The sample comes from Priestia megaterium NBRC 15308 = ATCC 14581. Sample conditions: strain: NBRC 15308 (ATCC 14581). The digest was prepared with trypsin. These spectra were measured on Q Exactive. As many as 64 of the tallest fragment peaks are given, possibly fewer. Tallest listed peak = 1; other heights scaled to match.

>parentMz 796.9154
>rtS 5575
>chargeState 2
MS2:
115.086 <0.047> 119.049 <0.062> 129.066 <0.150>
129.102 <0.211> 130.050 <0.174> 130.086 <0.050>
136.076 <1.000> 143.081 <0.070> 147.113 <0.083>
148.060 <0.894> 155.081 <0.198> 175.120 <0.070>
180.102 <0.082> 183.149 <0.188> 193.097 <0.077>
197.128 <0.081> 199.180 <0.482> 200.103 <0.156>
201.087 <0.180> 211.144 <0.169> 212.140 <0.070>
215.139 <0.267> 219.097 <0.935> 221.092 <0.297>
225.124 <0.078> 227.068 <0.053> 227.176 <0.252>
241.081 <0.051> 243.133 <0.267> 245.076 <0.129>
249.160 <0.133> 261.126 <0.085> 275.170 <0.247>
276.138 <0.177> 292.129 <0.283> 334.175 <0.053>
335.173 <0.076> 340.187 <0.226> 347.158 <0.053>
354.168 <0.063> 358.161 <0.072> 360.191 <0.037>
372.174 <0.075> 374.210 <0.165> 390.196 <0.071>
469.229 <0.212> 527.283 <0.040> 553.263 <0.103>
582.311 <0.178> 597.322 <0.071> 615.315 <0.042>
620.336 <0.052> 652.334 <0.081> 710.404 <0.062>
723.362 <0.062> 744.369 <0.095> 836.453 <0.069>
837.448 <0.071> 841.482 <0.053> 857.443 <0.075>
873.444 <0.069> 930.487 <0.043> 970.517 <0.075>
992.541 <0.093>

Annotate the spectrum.
148.06 -> y1; 219.10 -> y2; 347.16 -> y4; 227.18 -> b2; 374.21 -> b3; 841.48 -> b7; 970.52 -> b8; 130.05 -> y1-H2O; 201.09 -> y2-H2O; 199.18 -> a2; 115.09 -> int. AA-CO; 129.07 -> int. GA; 143.08 -> int. AA; 183.15 -> int. PL-CO; 193.10 -> int. YG-CO; 200.10 -> int. GAA; 211.14 -> int. PL; 221.09 -> int. YG; 261.13 -> int. IM(ox); 276.14 -> int. M(ox)K; 292.13 -> int. YGA; 334.18 -> int. LYG; 340.19 -> int. PLE; 354.17 -> int. LEE-H2O; 372.17 -> int. LEE; 469.23 -> int. PLEE; 582.31 -> int. PLEEL; 136.08 -> imm(Y)

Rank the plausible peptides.
  IIM(ox)KPLEELYGAAE (highly likely)
Probable second peptide in the scan: IEDELGVLAVYDGAK [z=2] - 147.11 -> y1; 243.13 -> b2; 275.17 -> y3; 358.16 -> b3; 390.20 -> y4; 553.26 -> y5; 723.36 -> y7; 836.45 -> y8; 992.54 -> y10